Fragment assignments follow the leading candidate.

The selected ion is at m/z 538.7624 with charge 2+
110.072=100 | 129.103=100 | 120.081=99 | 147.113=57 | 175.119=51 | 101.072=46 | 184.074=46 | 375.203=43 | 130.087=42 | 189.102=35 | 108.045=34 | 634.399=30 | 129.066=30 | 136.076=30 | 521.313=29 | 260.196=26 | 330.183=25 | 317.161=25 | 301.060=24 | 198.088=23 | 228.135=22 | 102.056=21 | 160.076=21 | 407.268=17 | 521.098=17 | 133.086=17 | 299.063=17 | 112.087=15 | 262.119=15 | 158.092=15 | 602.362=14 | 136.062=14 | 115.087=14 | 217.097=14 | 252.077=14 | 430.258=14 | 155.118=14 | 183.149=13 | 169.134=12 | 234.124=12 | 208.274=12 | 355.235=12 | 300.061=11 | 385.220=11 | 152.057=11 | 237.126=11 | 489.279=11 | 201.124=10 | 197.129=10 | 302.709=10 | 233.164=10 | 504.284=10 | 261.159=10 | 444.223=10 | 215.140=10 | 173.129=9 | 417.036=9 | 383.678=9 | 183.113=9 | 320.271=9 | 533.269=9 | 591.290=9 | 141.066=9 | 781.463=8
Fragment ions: 147.113 y1+ +K | 260.196 y2+ +L | 407.268 y3+ +F | 521.313 y4+ +N | 261.159 y4++ | 634.399 y5+ +L | 781.463 y6+ +F | 129.066 b2+ +GA | 129.103 y1-H2O+ | 130.087 y1-NH3+ | 504.284 y4-NH3+ | 198.088 b3-H3PO4+ | 101.072 a2+ | 375.203 internal FLN | 120.081 imm. F
Rank 1: GAS(+79.97)FLNFLK (very high)
PTMs: phosphorylation on S3; Calculated mass: 1075.5103 Da; Error: -0.1 ppm; Bonds covered: 7 of 8; Protein: Uncharacterized protein (NCU04732, Q7S6H3); Residues: 304-312; Species: Neurospora crassa; Stretches of unproven order: G1-A2

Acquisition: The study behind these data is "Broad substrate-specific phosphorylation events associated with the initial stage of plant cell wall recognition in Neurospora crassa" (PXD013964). The sample was obtained from Neurospora crassa. The sample: strain: FGSC 2489; genotype: wild type; medium: Vogel's salts, pre-grown on 2% sucrose; treatment: D-xylose; dose: 2 mM; time: 2 minute; extract: IMAC phosphopeptide enrichment. The digest was prepared with trypsin. Instrument of acquisition: Q Exactive.